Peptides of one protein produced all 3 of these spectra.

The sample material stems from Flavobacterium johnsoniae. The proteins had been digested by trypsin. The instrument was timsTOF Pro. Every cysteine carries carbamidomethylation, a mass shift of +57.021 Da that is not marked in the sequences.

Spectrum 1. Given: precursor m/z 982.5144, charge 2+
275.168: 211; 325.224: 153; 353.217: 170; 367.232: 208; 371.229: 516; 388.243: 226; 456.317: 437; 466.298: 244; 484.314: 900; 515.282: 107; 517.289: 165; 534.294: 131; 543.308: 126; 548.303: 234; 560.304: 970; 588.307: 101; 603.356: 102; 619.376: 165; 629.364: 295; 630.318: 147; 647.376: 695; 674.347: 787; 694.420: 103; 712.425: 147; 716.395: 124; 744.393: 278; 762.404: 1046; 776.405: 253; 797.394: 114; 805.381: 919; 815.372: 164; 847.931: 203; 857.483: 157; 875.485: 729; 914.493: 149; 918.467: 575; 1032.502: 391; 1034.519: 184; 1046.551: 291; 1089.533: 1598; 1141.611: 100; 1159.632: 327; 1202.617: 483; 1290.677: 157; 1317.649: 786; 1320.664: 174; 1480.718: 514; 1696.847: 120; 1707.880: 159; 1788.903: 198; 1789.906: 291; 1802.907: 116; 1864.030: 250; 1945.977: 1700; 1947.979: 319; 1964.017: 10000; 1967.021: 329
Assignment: VGLTLYDLGNIMNGDIQK (99%)
Marked peaks: 275.168 -> y2; 353.217 -> b4-18; 371.229 -> b4; 456.317 -> a5; 466.298 -> b5-18; 484.314 -> b5; 560.304 -> y5; 629.364 -> b6-18; 647.376 -> b6; 674.347 -> y6; 744.393 -> b7-18; 762.404 -> b7; 797.394 -> y14^2; 805.381 -> y7; 847.931 -> y15^2; 857.483 -> b8-18; 875.485 -> b8; 914.493 -> b9-18; 918.467 -> y8; 1032.502 -> y9; 1046.551 -> b10; 1089.533 -> y10; 1141.611 -> b11-18; 1159.632 -> b11; 1202.617 -> y11; 1290.677 -> b12; 1317.649 -> y12; 1480.718 -> y13; 1789.906 -> y16-18; 1964.017 -> parent

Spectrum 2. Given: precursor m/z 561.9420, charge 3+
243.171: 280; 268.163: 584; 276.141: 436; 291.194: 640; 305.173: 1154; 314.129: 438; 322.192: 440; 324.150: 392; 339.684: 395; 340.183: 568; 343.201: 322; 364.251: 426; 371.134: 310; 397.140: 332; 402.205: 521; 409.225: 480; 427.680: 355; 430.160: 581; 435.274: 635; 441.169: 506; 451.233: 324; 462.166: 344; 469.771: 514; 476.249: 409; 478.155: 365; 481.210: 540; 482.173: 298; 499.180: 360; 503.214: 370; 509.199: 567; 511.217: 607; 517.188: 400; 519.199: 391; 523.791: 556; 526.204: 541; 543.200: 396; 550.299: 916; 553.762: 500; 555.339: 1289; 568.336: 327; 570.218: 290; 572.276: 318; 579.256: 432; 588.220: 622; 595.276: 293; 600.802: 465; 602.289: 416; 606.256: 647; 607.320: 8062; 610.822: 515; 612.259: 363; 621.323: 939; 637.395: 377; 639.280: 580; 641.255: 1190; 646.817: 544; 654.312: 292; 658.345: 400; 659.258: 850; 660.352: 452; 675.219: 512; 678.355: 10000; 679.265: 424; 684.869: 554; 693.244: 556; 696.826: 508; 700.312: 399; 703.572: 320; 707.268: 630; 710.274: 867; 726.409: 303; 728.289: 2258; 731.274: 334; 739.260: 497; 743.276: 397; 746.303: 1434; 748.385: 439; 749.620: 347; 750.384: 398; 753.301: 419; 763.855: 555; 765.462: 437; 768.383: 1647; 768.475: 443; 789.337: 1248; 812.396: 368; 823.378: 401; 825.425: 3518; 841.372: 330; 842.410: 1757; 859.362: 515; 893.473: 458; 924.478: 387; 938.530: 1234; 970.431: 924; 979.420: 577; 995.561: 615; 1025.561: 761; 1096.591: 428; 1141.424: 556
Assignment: AGTGGDEASIFAGDLFR (99%)
Marked peaks: 322.192 -> y2; 339.684 -> y6^2; 435.274 -> y3; 441.169 -> b6-18; 550.299 -> y4; 570.218 -> b7-18; 588.220 -> b7; 607.320 -> y5; 641.255 -> b8-18; 659.258 -> b8; 660.352 -> y6-18; 678.355 -> y6; 728.289 -> b9-18; 746.303 -> b9; 825.425 -> y7; 841.372 -> b10-18; 842.410 -> parent^2; 1025.561 -> y9; 1096.591 -> y10

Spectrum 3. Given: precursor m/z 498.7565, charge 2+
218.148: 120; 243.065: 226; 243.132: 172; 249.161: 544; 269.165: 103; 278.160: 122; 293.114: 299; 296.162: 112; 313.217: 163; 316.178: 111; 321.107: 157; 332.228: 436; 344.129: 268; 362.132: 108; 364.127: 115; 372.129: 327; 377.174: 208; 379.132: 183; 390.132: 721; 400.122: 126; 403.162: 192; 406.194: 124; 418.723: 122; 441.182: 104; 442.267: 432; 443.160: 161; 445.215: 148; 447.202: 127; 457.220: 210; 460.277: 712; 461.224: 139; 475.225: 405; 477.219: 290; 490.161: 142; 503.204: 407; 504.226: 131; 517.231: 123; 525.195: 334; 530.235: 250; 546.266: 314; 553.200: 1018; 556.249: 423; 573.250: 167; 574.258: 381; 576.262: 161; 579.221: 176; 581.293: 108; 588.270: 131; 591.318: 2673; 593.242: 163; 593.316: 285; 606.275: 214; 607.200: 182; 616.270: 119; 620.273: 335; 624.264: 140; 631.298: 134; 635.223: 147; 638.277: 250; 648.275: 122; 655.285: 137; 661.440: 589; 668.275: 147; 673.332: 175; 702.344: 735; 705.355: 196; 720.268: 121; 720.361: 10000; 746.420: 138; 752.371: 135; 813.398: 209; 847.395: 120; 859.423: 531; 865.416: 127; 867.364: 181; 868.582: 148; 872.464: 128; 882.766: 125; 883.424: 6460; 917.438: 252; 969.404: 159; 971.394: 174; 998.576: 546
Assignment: LYEMELAK (99%)
Marked peaks: 218.148 -> y2; 243.132 -> int(EL); 249.161 -> a2; 293.114 -> int(YE); 296.162 -> y5^2; 390.132 -> int(EME); 406.194 -> b3; 442.267 -> y4-18; 445.215 -> int(MELA); 460.277 -> y4; 553.200 -> int(YEME); 591.318 -> y5; 648.275 -> b5-18; 702.344 -> y6-18; 720.361 -> y6; 865.416 -> y7-18; 883.424 -> y7

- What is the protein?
  Peptide chain release factor 1 (prfA, A5FHI8).

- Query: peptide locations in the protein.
  AGTGGDEASIFAGDLFR (116-132), LYEMELAK (276-283), VGLTLYDLGNIMNGDIQK (320-337).

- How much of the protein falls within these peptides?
  12% (43 of 358 residues).